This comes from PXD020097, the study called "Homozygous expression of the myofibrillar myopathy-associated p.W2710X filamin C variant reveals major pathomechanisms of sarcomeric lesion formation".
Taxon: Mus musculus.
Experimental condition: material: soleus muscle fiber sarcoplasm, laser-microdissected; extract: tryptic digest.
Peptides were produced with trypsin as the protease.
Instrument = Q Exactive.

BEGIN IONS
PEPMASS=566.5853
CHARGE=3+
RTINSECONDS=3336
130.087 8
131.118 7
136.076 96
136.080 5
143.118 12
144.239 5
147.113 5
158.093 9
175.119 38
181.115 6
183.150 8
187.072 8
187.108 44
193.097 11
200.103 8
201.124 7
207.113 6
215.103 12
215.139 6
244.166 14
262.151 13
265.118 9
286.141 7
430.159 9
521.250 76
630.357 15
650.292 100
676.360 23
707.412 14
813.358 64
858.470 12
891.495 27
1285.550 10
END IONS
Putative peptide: DVAQDDAGLYEC(cam)VSR (99%)
Modifications: carbamidomethylation on C12
Error: -1.3 ppm
Matched intensity: 71%
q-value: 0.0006
Protein match: Obscurin (Obscn, A2AAJ9)
Protein positions: 765-779
Protein's organism: Mus musculus
Measured neutral mass: 1696.734 Da
Annotated peaks:
m/z 650.292: y5+
m/z 136.076: imm. Y
m/z 521.250: y4+
m/z 813.358: y6+
m/z 187.108: a2+
m/z 175.119: y1+
m/z 262.151: y2+
m/z 215.103: b2+
m/z 158.093: y1-NH3+
m/z 430.159: AQDD internal
m/z 200.103: AQ internal
m/z 187.072: DA internal
m/z 286.141: b3+
m/z 181.115: y3++